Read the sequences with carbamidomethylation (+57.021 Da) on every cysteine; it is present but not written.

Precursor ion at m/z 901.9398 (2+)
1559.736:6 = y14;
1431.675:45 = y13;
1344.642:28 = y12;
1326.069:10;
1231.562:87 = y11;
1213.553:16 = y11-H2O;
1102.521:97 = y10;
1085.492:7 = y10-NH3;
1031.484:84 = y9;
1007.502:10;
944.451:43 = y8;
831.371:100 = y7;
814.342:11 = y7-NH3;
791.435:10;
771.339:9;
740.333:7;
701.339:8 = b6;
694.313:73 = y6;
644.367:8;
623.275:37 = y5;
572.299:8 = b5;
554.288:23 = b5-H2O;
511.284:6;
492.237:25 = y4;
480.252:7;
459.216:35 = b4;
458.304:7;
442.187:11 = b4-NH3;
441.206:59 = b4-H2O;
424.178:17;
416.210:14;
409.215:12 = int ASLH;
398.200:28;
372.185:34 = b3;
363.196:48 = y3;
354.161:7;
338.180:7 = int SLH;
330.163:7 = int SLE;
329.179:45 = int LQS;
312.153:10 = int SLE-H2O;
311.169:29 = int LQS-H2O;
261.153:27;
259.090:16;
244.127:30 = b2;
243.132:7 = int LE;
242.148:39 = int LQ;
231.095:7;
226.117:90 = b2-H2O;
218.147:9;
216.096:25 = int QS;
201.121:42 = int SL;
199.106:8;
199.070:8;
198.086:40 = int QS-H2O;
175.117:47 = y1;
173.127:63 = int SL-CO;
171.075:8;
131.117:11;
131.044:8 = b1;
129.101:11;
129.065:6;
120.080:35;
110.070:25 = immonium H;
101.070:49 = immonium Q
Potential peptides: {"(carb)-SLQSLEASLHAMESTR": 0.99}
Mods: carbamylation on the N-terminus
Formula: C73H123N23O28S
Intensity explained: 84%
Cleavages seen: 14 of 15
Taxon: Homo sapiens
Precursor neutral mass: 1801.865 Da
Residues whose order the peaks leave open: S14-T15

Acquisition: The biological source of the sample is Homo sapiens. Sample details: clinical group: histologically normal; time: adult; material: CD4+ T cells; extract: basic reversed-phase peptide fractionation; method: basic reversed-phase fractionation, LTQ Orbitrap Velos; fraction: 10. The digesting enzyme was trypsin. Method used for fragmentation: HCD.